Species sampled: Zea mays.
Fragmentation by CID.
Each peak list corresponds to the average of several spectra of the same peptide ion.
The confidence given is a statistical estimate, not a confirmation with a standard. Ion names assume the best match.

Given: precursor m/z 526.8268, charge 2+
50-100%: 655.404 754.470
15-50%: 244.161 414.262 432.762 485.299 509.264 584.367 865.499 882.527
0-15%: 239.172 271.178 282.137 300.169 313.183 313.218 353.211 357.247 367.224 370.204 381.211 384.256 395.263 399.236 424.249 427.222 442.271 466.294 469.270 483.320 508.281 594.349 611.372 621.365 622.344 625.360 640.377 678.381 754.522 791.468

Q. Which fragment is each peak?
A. 244.161 y2, 282.137 b3-NH3, 357.247 y3, 381.211 b4-NH3, 414.262 y4, 469.270 b5, 485.299 y5, 584.367 y6, 621.365 b7-H2O, 622.344 b7-NH3, 655.404 y7, 678.381 b8-H2O, 754.470 y8, 791.468 b9-H2O, 865.499 y9-NH3, 882.527 y9

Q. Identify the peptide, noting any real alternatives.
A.
* GLQVAVAGIPK, probability 0.99

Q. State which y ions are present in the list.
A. y2, y3, y4, y5, y6, y7, y8 and y9.